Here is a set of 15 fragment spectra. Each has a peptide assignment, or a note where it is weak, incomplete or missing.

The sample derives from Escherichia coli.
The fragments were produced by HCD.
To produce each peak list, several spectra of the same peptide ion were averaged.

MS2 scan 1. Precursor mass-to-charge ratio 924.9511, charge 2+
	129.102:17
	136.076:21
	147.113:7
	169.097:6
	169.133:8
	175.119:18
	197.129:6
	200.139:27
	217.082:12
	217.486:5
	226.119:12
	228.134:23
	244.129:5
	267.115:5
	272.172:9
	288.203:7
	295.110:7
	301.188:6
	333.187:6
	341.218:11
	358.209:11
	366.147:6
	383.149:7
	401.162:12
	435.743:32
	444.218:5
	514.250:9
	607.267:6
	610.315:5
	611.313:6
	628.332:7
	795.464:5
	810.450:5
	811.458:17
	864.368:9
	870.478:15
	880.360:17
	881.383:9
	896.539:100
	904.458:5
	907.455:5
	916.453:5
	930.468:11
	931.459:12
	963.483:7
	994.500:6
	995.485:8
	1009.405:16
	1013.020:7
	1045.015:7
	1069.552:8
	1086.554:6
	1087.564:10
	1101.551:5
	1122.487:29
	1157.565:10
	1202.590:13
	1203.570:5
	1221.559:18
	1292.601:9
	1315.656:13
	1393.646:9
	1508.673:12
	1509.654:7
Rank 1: YMAAQGVEHLYEVGPGK
Confidence: probable
Other contenders: none close
Cleavages seen: 5 of 16 | Protein match: Malonyl CoA-acyl carrier protein transacylase (fabD, P0AAI9) | Organism: Escherichia coli
Peaks accounted for: {"147.113": "y1", "301.188": "y3", "358.209": "y4", "295.110": "b2", "366.147": "b3", "129.102": "y1-H2O", "267.115": "a2", "136.076": "immonium Y"}

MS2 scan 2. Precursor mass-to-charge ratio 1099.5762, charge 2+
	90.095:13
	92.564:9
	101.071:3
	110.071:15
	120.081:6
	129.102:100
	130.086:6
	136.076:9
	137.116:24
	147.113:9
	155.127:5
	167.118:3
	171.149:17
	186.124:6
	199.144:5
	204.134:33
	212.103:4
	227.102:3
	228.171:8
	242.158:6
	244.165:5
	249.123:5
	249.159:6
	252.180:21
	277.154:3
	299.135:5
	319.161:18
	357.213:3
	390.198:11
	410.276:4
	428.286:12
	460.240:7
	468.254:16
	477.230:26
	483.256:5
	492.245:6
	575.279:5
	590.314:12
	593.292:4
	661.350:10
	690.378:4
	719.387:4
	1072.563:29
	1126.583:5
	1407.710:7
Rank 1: VVKTFDTPTHPNSLALSADGK
Confidence: secure
Other contenders: none close
Cleavages seen: 12 of 20 | Protein match: Uncharacterized protein YncE (yncE, P76116) | Organism: Escherichia coli
Peaks accounted for: {"147.113": "y1", "204.134": "y2", "319.161": "y3", "390.198": "y4", "477.230": "y5", "590.314": "y6", "661.350": "y7", "1072.563": "y11", "1407.710": "y14", "199.144": "b2", "428.286": "b4", "690.378": "b6", "1126.583": "b10", "129.102": "y1-H2O", "130.086": "y1-NH3", "186.124": "y2-H2O", "410.276": "b4-H2O", "171.149": "a2", "212.103": "internal PN", "228.171": "internal VK", "249.123": "internal TF", "299.135": "internal PNS", "483.256": "internal PNSLA", "492.245": "internal KTFD", "110.071": "immonium H", "120.081": "immonium F"}

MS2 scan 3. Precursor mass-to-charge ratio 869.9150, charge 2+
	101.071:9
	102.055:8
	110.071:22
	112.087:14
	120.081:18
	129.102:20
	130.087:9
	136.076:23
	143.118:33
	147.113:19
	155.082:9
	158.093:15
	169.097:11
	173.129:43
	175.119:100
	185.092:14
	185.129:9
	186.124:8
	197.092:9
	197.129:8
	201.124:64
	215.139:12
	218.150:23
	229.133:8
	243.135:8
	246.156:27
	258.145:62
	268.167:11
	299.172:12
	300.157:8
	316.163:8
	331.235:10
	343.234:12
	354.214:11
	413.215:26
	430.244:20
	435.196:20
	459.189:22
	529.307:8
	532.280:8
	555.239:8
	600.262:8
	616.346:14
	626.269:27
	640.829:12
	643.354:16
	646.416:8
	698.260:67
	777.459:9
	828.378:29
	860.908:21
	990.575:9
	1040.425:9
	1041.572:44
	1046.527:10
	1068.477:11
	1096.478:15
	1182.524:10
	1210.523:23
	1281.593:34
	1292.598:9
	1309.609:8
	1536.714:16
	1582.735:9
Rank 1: AGLGMMDGVLENVPSAR with a sodium ion in place of a proton (+21.982 Da) (unlocalised)
Confidence: probable
Other contenders: none close
Protein match: Uracil phosphoribosyltransferase (upp, P0A8F0) | Organism: Escherichia coli
Peaks accounted for: {"175.119": "y1", "246.156": "y2", "430.244": "y4", "529.307": "y5", "643.354": "y6", "1041.572": "y10", "299.172": "b4", "698.260": "b7", "1096.478": "b11", "1210.523": "b12", "158.093": "y1-NH3", "229.133": "y2-NH3", "316.163": "y3-NH3", "413.215": "y4-NH3", "101.071": "a2", "1068.477": "a11", "1182.524": "a12", "860.908": "precursor-H2O++", "102.055": "immonium E", "112.087": "immonium R-NH3"}

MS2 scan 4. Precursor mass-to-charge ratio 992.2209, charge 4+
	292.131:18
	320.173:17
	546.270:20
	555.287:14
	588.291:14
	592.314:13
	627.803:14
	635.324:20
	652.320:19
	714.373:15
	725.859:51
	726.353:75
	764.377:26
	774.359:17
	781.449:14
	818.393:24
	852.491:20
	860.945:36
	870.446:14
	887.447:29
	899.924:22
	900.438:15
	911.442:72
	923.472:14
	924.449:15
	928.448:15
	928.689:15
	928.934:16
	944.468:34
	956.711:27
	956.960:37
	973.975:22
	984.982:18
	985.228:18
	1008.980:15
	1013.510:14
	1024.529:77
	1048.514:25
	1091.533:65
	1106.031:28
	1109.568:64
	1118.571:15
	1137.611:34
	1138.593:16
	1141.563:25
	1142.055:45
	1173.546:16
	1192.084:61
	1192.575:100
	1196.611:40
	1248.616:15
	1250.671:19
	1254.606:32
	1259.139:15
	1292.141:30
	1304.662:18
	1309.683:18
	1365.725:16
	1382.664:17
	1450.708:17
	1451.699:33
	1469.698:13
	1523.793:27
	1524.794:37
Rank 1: YRPNDQIGFYQSITADGN[Deamidated]WGDEKLSPGYTVTTGWK
Confidence: probable
Other contenders: YRPNDQIGFYQ[Deamidated]SITADGNWGDEKLSPGYTVTTGWK (outside chance)
Too few site-determining ions to place the modification firmly.
Cleavages seen: 14 of 34
Peaks accounted for (top candidate): {"592.314": "y5", "1109.568": "y10", "555.287": "y10++", "1196.611": "y11", "1309.683": "y12", "1142.055": "y21++", "1192.575": "y22++", "320.173": "b2", "774.359": "b6", "887.447": "b7", "944.468": "b8", "1091.533": "b9", "546.270": "b9++", "1254.606": "b10", "627.803": "b10++", "1382.664": "b11", "1469.698": "b12", "860.945": "y16-H2O++", "1451.699": "b12-H2O", "726.353": "b12-H2O++", "292.131": "internal YQ"}

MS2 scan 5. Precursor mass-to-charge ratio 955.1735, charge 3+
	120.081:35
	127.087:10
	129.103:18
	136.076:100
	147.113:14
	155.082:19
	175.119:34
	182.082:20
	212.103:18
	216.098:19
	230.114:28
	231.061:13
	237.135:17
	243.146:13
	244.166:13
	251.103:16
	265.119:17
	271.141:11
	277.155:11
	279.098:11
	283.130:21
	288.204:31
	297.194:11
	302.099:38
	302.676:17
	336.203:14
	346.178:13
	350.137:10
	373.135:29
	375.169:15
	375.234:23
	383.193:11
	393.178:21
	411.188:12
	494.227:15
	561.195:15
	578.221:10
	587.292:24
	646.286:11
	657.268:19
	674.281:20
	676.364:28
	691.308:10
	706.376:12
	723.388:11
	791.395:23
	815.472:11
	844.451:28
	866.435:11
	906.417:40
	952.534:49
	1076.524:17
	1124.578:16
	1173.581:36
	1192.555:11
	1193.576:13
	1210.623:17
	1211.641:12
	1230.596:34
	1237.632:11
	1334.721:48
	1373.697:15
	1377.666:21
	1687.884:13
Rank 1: YSISQLAAAGLTPQQPLGN[Deamidated]HQQASLLR
Confidence: probable
Other contenders: none close
Cleavages seen: 8 of 26 | Protein match: Membrane-bound lytic murein transglycosylase B (mltB, P41052) | Organism: Escherichia coli
Peaks accounted for: {"175.119": "y1", "288.204": "y2", "815.472": "y7", "952.534": "y8", "1124.578": "y10", "1334.721": "y12", "1687.884": "y15", "844.451": "y15++", "251.103": "b2", "723.388": "y13-NH3++", "346.178": "b3-H2O", "271.141": "internal AAAG", "383.193": "internal PLGN[Deamidated]", "136.076": "immonium Y"}

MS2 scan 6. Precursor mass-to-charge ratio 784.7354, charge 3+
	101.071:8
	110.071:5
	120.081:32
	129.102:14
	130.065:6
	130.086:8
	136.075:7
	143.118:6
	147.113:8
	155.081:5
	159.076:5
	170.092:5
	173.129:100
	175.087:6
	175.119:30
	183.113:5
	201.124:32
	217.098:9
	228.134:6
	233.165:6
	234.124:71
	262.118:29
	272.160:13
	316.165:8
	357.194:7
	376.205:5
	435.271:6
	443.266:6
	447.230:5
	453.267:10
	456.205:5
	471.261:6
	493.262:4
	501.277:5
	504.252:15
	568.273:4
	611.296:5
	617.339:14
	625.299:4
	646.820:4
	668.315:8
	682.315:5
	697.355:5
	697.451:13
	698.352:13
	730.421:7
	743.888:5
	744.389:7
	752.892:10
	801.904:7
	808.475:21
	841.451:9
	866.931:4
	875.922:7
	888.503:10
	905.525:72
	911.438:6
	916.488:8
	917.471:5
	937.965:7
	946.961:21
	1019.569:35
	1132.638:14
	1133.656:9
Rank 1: AAGQIDC[Carbamidomethyl]SRNFLNPPYIFLR
Confidence: probable
Other contenders: none close
Cleavages seen: 5 of 19 | Protein match: Inner membrane protein YagU (yagU, P0AAA1) | Organism: Escherichia coli
Peaks accounted for: {"175.119": "y1", "435.271": "y3", "808.475": "y6", "905.525": "y7", "453.267": "y7++", "1019.569": "y8", "888.503": "y7-NH3", "471.261": "internal PPYI", "101.071": "immonium Q", "120.081": "immonium F", "136.075": "immonium Y"}

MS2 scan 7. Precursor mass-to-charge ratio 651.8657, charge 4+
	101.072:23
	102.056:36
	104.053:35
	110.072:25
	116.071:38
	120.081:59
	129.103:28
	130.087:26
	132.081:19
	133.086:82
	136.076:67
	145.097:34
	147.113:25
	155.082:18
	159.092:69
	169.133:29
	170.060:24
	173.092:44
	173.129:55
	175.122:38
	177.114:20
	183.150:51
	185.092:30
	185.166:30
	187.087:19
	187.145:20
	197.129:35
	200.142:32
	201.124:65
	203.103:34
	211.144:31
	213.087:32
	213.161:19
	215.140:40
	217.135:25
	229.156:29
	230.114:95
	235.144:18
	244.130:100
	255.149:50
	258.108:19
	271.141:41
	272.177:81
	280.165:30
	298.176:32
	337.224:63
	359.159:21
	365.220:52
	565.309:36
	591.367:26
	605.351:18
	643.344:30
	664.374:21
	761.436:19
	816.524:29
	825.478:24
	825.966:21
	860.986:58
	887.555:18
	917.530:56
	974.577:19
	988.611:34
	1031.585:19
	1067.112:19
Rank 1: WITAADILAQQALLRHPDFVVAR
Confidence: probable
Other contenders: none close
Cleavages seen: 9 of 22 | Protein match: Putative DNA repair helicase RadD (radD, P33919) | Organism: Escherichia coli
Peaks accounted for: {"175.122": "y1", "591.367": "y5", "605.351": "y10++", "761.436": "y13++", "825.478": "y14++", "860.986": "y15++", "917.530": "y16++", "1031.585": "y18++", "1067.112": "y19++", "272.177": "a2", "244.130": "internal TAA", "258.108": "internal AAD", "359.159": "internal TAAD", "101.072": "immonium Q", "110.072": "immonium H", "120.081": "immonium F", "159.092": "immonium W", "825.966": "y14++ iso1"}

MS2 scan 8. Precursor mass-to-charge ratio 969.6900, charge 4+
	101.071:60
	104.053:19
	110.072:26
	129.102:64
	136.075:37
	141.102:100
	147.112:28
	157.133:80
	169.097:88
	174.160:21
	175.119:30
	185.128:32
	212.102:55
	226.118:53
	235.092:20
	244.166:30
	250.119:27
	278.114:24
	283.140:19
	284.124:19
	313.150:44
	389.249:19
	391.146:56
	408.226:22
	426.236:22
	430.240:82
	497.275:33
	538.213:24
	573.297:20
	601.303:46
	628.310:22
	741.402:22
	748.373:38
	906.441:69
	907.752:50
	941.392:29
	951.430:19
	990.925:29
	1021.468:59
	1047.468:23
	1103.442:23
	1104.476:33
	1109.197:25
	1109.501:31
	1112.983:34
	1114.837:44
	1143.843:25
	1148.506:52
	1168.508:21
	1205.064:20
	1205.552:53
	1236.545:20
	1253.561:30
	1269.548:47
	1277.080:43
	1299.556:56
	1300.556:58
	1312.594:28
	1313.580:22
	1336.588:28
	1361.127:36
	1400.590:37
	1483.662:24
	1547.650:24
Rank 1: YLDYSATTPVDPRVAEKM[Oxidation]M[Oxidation]QFMTM[Oxidation]DGTFGNPASR
Confidence: favoured
Other contenders: YLDYSATTPVDPRVAEKM[Oxidation]M[Oxidation]QFM[Oxidation]TMDGTFGNPASR (outside chance); YLDYSATTPVDPRVAEKMM[Oxidation]QFM[Oxidation]TM[Oxidation]DGTFGNPASR (outside chance)
Too few site-determining ions to place the modification firmly.
Protein match: Cysteine desulfurase IscS (iscS, P0A6B7) | Organism: Escherichia coli
Peaks accounted for (top candidate): {"175.119": "y1", "430.240": "y4", "601.303": "y6", "748.373": "y7", "906.441": "y9", "1021.468": "y10", "1168.508": "y11", "1269.548": "y12", "1400.590": "y13", "1547.650": "y14", "1277.080": "y22++", "1205.552": "y12-CH4SO", "1336.588": "y13-CH4SO", "1483.662": "y14-CH4SO", "283.140": "internal NPA", "101.071": "immonium Q", "104.053": "immonium M", "136.075": "immonium Y"}

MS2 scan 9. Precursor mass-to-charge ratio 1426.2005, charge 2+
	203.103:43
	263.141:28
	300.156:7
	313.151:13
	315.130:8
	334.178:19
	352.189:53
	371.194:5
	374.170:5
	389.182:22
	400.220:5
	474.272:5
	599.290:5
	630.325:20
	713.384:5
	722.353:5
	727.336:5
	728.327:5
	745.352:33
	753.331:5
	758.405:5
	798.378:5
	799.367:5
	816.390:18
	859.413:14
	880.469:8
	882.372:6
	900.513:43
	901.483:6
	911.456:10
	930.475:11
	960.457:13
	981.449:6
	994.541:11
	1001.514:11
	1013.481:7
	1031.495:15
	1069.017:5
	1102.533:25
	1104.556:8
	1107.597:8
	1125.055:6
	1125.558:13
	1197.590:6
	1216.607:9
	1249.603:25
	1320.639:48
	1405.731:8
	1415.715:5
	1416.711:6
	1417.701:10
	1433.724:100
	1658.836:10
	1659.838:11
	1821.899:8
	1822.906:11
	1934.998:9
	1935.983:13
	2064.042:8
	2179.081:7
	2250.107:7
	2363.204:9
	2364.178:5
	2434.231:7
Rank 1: YYNPAIHTAAFALPQYLQ[Deamidated]DALASQPS
Confidence: favoured
Other contenders: YYNPAIHTAAFALPQ[Deamidated]YLQDALASQPS (outside chance)
Too few site-determining ions to place the modification firmly.
Protein match: Polyamine aminopropyltransferase (speE, P09158) | Organism: Escherichia coli
Peaks accounted for (top candidate): {"203.103": "y2", "722.353": "b6", "859.413": "b7", "960.457": "b8", "1031.495": "b9", "1102.533": "b10", "1249.603": "b11", "1320.639": "b12", "1433.724": "b13", "1658.836": "b15", "1821.899": "b16", "911.456": "b16++", "1934.998": "b17", "2064.042": "b18", "2179.081": "b19", "2250.107": "b20", "1125.558": "b20++", "2363.204": "b21", "2434.231": "b22", "313.151": "y3-H2O", "1197.590": "y23-NH3++", "1013.481": "b9-H2O", "1415.715": "b13-H2O", "1416.711": "b13-NH3", "1405.731": "a13", "1417.701": "precursor-NH3++", "300.156": "internal DAL", "371.194": "internal DALA", "389.182": "internal PQY", "400.220": "internal LASQ", "1659.838": "b15 iso1", "1822.906": "b16 iso1", "1935.983": "b17 iso1", "2364.178": "b21 iso1"}

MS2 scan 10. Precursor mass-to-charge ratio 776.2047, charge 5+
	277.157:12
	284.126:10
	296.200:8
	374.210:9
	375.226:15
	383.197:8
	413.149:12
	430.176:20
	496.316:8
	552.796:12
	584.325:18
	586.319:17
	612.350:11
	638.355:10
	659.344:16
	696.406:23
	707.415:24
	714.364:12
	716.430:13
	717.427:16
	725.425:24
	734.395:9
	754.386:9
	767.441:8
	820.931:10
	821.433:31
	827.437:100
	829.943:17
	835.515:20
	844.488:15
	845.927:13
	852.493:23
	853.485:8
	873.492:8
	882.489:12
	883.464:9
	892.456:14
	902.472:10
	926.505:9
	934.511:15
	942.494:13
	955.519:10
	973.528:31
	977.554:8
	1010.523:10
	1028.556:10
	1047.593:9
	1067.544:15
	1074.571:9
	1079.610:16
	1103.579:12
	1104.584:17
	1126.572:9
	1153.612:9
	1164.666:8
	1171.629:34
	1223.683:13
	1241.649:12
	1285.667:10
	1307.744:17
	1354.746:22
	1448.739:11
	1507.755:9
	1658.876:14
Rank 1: YIGPEVPKEDLIWQDPLPQPIYNPTEQDIIDLK
Confidence: probable
Other contenders: none close
Cleavages seen: 15 of 32 | Protein match: Catalase-peroxidase (katG, P13029) | Organism: Escherichia coli
Peaks accounted for: {"375.226": "y3", "716.430": "y6", "844.488": "y7", "973.528": "y8", "1074.571": "y9", "1171.629": "y10", "586.319": "y10++", "1285.667": "y11", "1448.739": "y12", "1658.876": "y14", "829.943": "y14++", "942.494": "y16++", "277.157": "b2", "659.344": "b6", "1241.649": "b11", "1354.746": "b12", "892.456": "b15++", "955.519": "y8-H2O", "1153.612": "y10-H2O", "820.931": "y14-H2O++", "821.433": "y14-NH3++", "284.126": "internal GPE", "374.210": "internal PIY", "383.197": "internal GPEV", "430.176": "internal WQD", "696.406": "internal PKEDLI"}

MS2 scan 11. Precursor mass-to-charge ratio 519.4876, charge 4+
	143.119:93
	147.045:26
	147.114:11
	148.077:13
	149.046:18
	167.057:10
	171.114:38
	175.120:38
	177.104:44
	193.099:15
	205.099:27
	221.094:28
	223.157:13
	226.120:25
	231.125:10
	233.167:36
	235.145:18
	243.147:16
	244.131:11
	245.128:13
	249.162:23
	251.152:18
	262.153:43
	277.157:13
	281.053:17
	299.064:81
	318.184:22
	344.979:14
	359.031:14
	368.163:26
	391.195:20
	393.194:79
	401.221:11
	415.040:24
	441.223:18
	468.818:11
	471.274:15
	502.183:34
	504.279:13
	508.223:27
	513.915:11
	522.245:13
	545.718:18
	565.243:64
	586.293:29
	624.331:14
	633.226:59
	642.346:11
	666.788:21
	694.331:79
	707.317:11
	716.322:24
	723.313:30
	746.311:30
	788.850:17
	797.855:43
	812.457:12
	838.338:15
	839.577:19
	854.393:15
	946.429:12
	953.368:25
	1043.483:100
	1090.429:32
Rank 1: YGFIYVNKHDDGTGDMSR
Confidence: secure
Other contenders: none close
Cleavages seen: 14 of 17 | Protein match: 6-phospho-beta-glucosidase BglA (bglA, Q46829) | Organism: Escherichia coli
Peaks accounted for: {"175.120": "y1", "262.153": "y2", "393.194": "y3", "508.223": "y4", "565.243": "y5", "723.313": "y7", "838.338": "y8", "953.368": "y9", "1090.429": "y10", "545.718": "y10++", "666.788": "y12++", "716.322": "y13++", "797.855": "y14++", "854.393": "y15++", "221.094": "b2", "368.163": "b3", "245.128": "y2-NH3", "707.317": "y13-H2O++", "788.850": "y14-H2O++", "193.099": "a2", "318.184": "internal GFI"}

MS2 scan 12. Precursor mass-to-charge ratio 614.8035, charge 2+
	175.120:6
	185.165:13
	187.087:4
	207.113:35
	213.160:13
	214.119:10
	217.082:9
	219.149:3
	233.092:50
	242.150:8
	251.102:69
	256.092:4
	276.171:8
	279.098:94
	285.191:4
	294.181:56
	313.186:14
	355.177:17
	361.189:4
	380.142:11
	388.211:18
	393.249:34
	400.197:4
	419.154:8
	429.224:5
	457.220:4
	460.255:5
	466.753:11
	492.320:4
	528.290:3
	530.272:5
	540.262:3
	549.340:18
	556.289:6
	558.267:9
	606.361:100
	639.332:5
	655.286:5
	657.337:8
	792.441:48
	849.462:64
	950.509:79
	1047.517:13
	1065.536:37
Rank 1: YDTGWGGVVFK
Confidence: secure
Other contenders: none close
Cleavages seen: 9 of 10 | Protein match: NAD-dependent dihydropyrimidine dehydrogenase subunit PreA (preA, P25889) | Organism: Escherichia coli
Peaks accounted for: {"294.181": "y2", "393.249": "y3", "492.320": "y4", "549.340": "y5", "606.361": "y6", "792.441": "y7", "849.462": "y8", "950.509": "y9", "1065.536": "y10", "279.098": "b2", "380.142": "b3", "276.171": "y2-H2O", "388.211": "y7-NH3++", "466.753": "y9-H2O++", "1047.517": "y10-H2O", "419.154": "b4-H2O", "251.102": "a2", "214.119": "internal GGV", "217.082": "internal DT", "313.186": "internal GGVV", "400.197": "internal WGGV"}

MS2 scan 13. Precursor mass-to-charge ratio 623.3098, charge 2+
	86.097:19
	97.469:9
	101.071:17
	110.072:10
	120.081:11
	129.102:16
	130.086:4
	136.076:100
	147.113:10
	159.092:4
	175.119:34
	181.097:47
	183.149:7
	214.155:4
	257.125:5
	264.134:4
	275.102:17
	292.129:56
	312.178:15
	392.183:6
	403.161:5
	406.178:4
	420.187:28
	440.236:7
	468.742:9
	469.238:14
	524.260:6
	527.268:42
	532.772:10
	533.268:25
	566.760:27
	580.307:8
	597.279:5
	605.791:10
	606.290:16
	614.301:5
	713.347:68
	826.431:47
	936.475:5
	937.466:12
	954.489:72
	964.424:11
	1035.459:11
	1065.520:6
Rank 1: YQQLWSQHR
Confidence: secure
Other contenders: none close
Cleavages seen: 7 of 8 | Protein match: Altronate oxidoreductase (uxaB, P0A6L7) | Organism: Escherichia coli
Peaks accounted for: {"175.119": "y1", "312.178": "y2", "440.236": "y3", "527.268": "y4", "264.134": "y4++", "713.347": "y5", "826.431": "y6", "954.489": "y7", "292.129": "b2", "420.187": "b3", "533.268": "b4", "936.475": "y7-H2O", "937.466": "y7-NH3", "468.742": "y7-H2O++", "469.238": "y7-NH3++", "1065.520": "y8-NH3", "532.772": "y8-H2O++", "275.102": "b2-NH3", "403.161": "b3-NH3", "614.301": "precursor-H2O++", "257.125": "internal QQ", "86.097": "immonium L/I", "101.071": "immonium Q", "110.072": "immonium H", "136.076": "immonium Y", "159.092": "immonium W"}

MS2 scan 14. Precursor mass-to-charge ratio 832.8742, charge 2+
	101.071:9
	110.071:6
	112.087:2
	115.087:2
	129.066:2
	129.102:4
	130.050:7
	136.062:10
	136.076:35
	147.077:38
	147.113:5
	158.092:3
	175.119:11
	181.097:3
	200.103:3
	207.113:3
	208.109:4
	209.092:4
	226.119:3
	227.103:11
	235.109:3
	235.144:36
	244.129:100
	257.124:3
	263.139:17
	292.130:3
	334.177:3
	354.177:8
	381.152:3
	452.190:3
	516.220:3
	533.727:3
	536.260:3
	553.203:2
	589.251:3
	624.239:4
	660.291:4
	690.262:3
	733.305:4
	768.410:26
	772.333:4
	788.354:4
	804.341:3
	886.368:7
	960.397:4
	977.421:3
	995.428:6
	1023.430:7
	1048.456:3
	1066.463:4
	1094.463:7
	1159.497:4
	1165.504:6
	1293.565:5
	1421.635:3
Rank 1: VYAGN[Deamidated]EHNHAAQQPQ
Confidence: probable
Other contenders: VYAGNEHN[Deamidated]HAAQQPQ (outside chance)
Too few site-determining ions to place the modification firmly.
Cleavages seen: 10 of 14 | Protein match: Large ribosomal subunit protein uL13 (rplM, P0AA10) | Organism: Escherichia coli
Peaks accounted for (top candidate): {"147.077": "y1", "244.129": "y2", "263.139": "b2", "334.177": "b3", "772.333": "b7", "886.368": "b8", "1023.430": "b9", "1094.463": "b10", "1165.504": "b11", "1293.565": "b12", "129.066": "y1-H2O", "130.050": "y1-NH3", "226.119": "y2-H2O", "227.103": "y2-NH3", "354.177": "y3-H2O", "235.144": "a2", "995.428": "a9", "1066.463": "a10", "200.103": "internal AQ", "207.113": "internal YA-CO", "235.109": "internal YA", "257.124": "internal QQ", "292.130": "internal YAG", "381.152": "internal EHN", "101.071": "immonium Q", "110.071": "immonium H", "136.076": "immonium Y"}

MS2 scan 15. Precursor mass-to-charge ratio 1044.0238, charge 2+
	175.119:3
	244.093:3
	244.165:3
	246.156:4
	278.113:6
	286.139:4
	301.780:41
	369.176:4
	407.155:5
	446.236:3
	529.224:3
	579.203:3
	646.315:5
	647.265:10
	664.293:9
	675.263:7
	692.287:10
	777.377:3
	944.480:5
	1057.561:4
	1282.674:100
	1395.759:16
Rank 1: YNEDGIIPQLQAVAEAEAR
Confidence: secure
Other contenders: none close
Cleavages seen: 11 of 18 | Protein match: Aromatic-amino-acid aminotransferase (tyrB, P04693) | Organism: Escherichia coli
Peaks accounted for: {"175.119": "y1", "246.156": "y2", "446.236": "y4", "646.315": "y6", "944.480": "y9", "1057.561": "y10", "1282.674": "y12", "1395.759": "y13", "278.113": "b2", "407.155": "b3", "579.203": "b5", "692.287": "b6", "675.263": "b6-NH3", "664.293": "a6", "244.093": "internal NE", "286.139": "internal DGI"}